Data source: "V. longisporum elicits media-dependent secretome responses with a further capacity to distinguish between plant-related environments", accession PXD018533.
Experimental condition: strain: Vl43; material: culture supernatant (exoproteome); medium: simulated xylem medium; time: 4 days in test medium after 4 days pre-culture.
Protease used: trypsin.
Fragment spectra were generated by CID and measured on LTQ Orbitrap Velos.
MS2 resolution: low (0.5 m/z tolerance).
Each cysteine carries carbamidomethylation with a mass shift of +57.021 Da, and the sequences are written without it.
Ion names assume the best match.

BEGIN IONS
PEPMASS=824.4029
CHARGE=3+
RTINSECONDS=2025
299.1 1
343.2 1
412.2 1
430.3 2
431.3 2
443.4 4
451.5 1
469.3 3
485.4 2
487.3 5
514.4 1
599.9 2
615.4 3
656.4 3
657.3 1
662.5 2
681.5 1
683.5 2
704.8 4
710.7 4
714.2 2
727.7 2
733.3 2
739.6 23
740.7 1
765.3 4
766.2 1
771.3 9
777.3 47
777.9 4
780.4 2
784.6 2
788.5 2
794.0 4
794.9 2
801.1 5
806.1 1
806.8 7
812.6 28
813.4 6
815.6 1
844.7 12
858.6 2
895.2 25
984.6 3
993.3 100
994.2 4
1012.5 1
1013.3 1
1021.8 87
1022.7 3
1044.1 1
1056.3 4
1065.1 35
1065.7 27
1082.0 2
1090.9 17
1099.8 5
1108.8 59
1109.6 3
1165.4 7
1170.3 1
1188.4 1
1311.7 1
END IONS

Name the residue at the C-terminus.
That is arginine (R).

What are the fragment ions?
b6-H2O 469.3
y9++ 485.4
b6 487.3
y11++ 599.9
y12++ 656.4
y20+++ 710.7
y21+++ 739.6
y22-H2O+++ 771.3
y22+++ 777.3
y14++ 794.0
y15++ 844.7
y16++ 895.2
y18++ 993.3
y19++ 1021.8
y20++ 1065.1
y21++ 1108.8
y22++ 1165.4

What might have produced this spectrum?
- AALSSGPVTTCDINDRPLGDANAR (prob. 99%)